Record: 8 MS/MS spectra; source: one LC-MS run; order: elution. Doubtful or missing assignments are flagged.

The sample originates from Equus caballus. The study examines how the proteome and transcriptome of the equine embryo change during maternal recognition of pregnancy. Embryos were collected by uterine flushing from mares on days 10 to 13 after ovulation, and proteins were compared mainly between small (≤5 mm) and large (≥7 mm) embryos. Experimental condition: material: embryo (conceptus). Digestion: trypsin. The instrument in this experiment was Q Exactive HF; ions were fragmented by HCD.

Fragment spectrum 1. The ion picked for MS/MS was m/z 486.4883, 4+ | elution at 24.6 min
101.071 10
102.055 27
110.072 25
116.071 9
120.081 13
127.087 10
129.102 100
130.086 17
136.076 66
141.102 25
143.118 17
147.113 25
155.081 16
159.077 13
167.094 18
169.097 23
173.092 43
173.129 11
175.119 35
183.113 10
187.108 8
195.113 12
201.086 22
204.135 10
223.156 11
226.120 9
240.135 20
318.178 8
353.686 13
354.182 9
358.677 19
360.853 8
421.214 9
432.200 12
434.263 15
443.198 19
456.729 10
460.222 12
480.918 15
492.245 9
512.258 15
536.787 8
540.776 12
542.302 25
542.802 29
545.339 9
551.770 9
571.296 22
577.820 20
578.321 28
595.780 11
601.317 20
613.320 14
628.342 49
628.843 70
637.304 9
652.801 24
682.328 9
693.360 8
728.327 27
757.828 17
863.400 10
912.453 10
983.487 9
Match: GGGRDKYEPAAISEH[Carbamidomethyl]GNK
Probability correct: 70%
Matched peaks:
E immonium: 102.055
H immonium: 110.072
y1-H2O: 129.102
y1-NH3: 130.086
Y immonium: 136.076
y1: 147.113
internal PAA: 240.135
y3: 318.178
b7-H2O^2+: 358.677
y10^3+: 360.853
y7^2+: 421.214
b8^2+: 432.200
b5: 443.198
y8^2+: 456.729
y9^2+: 492.245
y4: 512.258
y10^2+: 540.776
b11^2+: 551.770
b6: 571.296
y6: 728.327
b8: 863.400
y8: 912.453
y9: 983.487

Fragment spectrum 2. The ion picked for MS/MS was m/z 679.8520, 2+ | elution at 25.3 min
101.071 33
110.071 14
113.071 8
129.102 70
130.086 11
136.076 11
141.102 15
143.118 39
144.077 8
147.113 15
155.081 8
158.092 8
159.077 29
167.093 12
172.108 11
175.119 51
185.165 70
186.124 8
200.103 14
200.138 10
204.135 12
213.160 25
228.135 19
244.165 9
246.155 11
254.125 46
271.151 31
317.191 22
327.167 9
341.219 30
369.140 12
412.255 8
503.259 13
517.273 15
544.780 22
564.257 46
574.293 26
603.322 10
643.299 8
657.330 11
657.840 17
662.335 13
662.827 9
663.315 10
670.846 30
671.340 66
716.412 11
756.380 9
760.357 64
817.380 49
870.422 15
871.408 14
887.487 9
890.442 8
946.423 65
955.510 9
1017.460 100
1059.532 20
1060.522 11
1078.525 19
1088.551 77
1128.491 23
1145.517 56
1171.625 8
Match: not identified

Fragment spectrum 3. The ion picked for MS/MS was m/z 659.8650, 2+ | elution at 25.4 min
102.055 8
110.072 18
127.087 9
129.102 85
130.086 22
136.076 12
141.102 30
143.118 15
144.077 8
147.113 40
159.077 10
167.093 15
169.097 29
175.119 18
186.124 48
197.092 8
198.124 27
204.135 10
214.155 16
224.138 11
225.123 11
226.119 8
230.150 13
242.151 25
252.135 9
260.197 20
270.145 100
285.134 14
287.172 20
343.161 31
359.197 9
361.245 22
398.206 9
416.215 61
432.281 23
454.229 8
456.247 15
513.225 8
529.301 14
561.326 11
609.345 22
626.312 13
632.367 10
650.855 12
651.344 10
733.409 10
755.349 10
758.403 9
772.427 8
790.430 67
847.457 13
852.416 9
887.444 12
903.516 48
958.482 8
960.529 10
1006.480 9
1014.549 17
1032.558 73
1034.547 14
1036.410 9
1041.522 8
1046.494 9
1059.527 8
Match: [Carbamidomethyl]-TKEIGTAEATLK
Probability correct: 40%
Competing matches: TK[Carbamidomethyl]EIGTAEATLK [30%]
The doubt is over which residue is modified.
Matched peaks, taking the likeliest candidate:
E immonium: 102.055
y1-H2O: 129.102
y1-NH3: 130.086
y1: 147.113
b1: 159.077
y2: 260.197
b2-NH3: 270.145
b2: 287.172
y3: 361.245
b3-H2O: 398.206
b3: 416.215
y4: 432.281
b4: 529.301
y5: 561.326
y6: 632.367
p-H2O^2+: 650.855
p-NH3^2+: 651.344
y7: 733.409
b7: 758.403
y8-H2O: 772.427
y8: 790.430
b8: 887.444
y9: 903.516
b9: 958.482
y10-H2O: 1014.549
y10: 1032.558
b10-H2O: 1041.522
b10: 1059.527

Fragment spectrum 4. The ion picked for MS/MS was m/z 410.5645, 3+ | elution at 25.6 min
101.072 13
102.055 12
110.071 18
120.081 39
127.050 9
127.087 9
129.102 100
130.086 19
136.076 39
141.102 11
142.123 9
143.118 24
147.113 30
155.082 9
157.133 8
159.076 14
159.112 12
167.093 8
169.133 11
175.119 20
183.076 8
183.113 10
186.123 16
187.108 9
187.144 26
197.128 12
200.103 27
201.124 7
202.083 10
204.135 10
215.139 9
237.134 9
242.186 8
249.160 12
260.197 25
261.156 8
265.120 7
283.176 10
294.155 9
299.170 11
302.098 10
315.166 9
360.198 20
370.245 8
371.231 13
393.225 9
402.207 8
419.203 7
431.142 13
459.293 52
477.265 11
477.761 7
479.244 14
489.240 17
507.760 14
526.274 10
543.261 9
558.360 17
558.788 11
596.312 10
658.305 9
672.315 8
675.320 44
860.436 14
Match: LKD[Carbamidomethyl]EEVAQLK
Probability correct: 20%
Competing matches: LKDE[Carbamidomethyl]EVAQLK [20%]; LKDEE[Carbamidomethyl]VAQLK [20%]; [Carbamidomethyl]-LKDEEVAQLK [15%]
The doubt is over which residue is modified.
Matched peaks, taking the likeliest candidate:
Q immonium: 101.072
E immonium: 102.055
y1-H2O: 129.102
y1-NH3: 130.086
y1: 147.113
b2: 242.186
y2: 260.197
y3-H2O: 370.245
y3-NH3: 371.231
y4: 459.293
y5: 558.360
b5: 672.315

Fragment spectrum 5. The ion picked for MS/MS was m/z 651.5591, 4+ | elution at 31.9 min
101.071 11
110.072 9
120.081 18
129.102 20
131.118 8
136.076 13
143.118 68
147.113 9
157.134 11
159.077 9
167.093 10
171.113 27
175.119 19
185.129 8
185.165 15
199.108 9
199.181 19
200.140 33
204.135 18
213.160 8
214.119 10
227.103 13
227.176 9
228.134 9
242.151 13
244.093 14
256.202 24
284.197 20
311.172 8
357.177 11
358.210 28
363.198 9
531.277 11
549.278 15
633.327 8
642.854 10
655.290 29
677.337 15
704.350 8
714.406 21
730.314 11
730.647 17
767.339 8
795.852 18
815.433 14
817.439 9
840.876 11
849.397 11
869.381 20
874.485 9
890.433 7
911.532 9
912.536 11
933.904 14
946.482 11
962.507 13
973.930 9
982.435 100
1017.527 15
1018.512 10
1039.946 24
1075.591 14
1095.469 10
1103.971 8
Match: VAILQDPEFYENRKEE[Carbamidomethyl]YC[Carbamidomethyl]SR
Probability correct: 10%
Competing matches: VAILQDPEFYENRKE[Carbamidomethyl]EYC[Carbamidomethyl]SR [10%]; VAILQDPEFYE[Carbamidomethyl]NRKEEYC[Carbamidomethyl]SR [10%]; VAILQDPE[Carbamidomethyl]FYENRKEEYC[Carbamidomethyl]SR [10%]
The doubt is over which residue is modified.
Matched peaks, taking the likeliest candidate:
Q immonium: 101.071
F immonium: 120.081
Y immonium: 136.076
a2: 143.118
internal AI-CO: 157.134
b2: 171.113
y1: 175.119
internal AI: 185.129
internal PE-CO: 199.108
internal IL-CO: 199.181
internal PE: 227.103
internal IL: 227.176
internal LQ: 242.151
internal QD: 244.093
a3: 256.202
b3: 284.197
internal LQD: 357.177
y14^3+: 655.290
y11^2+: 795.852
y12^2+: 869.381
y13^2+: 933.904
y14-NH3^2+: 973.930
y14^2+: 982.435
y15^2+: 1039.946
y16-NH3^2+: 1095.469
y16^2+: 1103.971

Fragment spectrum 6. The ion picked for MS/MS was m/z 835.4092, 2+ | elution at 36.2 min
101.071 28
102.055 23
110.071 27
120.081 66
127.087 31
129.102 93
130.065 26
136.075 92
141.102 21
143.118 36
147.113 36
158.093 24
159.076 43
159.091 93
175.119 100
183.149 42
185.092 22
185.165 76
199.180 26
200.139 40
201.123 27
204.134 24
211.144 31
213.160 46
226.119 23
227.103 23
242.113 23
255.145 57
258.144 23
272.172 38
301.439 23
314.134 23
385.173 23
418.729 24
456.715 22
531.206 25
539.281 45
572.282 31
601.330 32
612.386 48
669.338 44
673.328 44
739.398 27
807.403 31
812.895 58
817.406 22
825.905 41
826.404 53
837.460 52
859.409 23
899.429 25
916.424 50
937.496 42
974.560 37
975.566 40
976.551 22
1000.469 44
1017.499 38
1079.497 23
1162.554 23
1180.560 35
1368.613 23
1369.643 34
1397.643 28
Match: [Carbamidomethyl]-LLDGDVTTEPSYFR
Probability correct: 30%
Competing matches: LLDGD[Carbamidomethyl]VTTEPSYFR [5%]
The doubt is over which residue is modified.
Matched peaks, taking the likeliest candidate:
E immonium: 102.055
F immonium: 120.081
Y immonium: 136.075
a1: 143.118
y1-NH3: 158.093
y1: 175.119
internal EPS: 314.134
y4: 572.282
y5: 669.338
p-H2O^2+: 826.404
y7: 899.429
y8: 1000.469
y12-H2O: 1368.613

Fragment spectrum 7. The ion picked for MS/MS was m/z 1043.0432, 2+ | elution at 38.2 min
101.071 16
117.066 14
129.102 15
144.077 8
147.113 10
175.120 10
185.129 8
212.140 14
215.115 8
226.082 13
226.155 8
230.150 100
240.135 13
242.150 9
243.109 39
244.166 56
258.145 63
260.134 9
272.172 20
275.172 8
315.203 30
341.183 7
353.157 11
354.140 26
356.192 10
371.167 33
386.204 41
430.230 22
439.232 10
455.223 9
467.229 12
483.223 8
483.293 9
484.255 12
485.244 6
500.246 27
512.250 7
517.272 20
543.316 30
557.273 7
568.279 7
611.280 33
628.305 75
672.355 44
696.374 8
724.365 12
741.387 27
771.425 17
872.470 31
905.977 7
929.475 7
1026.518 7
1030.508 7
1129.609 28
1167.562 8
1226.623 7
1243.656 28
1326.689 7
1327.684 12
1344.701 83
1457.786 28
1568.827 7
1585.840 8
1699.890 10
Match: [Carbamidomethyl]-SLQNQITNSGLTVELDAPK
Probability correct: 65%
Matched peaks:
Q immonium: 101.071
a1: 117.066
y1-H2O: 129.102
y1: 147.113
internal QN-CO: 215.115
y2-H2O: 226.155
a2: 230.150
b2-H2O: 240.135
internal LQ: 242.150
internal QN: 243.109
y2: 244.166
b2: 258.145
y3: 315.203
internal LQN: 356.192
internal QNQ: 371.167
b3: 386.204
y4: 430.230
b4-NH3: 483.223
internal LQNQ: 484.255
b4: 500.246
y5: 543.316
b5-NH3: 611.280
b5: 628.305
y6: 672.355
b6-NH3: 724.365
b6: 741.387
y7: 771.425
y8: 872.470
y11: 1129.609
y12-NH3: 1226.623
y12: 1243.656
y13-H2O: 1326.689
y13-NH3: 1327.684
y13: 1344.701
y14: 1457.786
y15-NH3: 1568.827
y15: 1585.840
y16: 1699.890

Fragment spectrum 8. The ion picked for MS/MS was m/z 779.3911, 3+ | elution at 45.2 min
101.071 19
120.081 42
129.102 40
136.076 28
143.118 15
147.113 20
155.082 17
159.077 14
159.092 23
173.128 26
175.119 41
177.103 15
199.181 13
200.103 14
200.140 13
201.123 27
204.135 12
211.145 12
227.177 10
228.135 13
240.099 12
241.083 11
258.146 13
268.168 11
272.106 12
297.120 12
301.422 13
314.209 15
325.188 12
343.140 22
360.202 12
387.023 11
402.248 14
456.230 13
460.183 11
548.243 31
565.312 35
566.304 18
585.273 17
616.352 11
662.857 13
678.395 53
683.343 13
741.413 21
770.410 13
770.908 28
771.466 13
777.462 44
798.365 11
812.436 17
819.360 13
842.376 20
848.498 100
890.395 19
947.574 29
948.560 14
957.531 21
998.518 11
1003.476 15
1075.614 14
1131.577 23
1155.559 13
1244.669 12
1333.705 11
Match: unidentified